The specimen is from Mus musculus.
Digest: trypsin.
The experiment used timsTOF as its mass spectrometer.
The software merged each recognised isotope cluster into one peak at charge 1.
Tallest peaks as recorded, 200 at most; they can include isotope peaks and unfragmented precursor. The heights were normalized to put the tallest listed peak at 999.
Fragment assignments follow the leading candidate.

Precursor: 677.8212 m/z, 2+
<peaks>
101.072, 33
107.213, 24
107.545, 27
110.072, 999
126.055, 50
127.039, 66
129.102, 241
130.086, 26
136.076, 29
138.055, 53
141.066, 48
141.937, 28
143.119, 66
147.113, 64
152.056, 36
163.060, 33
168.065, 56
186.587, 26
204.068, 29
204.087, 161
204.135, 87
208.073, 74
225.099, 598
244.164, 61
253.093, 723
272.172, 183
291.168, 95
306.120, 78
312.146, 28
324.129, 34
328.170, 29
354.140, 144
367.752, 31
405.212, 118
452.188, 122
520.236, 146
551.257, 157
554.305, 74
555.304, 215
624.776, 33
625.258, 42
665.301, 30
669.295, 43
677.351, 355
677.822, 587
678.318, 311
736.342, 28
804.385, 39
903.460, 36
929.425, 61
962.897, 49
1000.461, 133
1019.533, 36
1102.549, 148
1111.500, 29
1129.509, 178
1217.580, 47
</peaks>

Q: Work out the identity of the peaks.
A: y1 147.113 | y2 204.135 | y3 291.168 | y4 405.212 | y5 520.236 | y8 804.385 | y9 903.460 | y11 1102.549 | y12 1217.580 | b2 253.093 | b3 324.129 | b4 452.188 | b5 551.257 | b6 665.301 | b7 736.342 | y1-H2O 129.102 | y1-NH3 130.086 | b3-H2O 306.120 | a2 225.099 | precursor^2+ 677.822 | imm Q 101.072 | imm H 110.072 | precursor^2+ 13C 678.318

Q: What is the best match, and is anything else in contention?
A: HDAQVNAVDNSGK
Assignment confidence: 0.99
Next best: none

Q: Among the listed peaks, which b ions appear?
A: b2, b3, b4, b5, b6 and b7.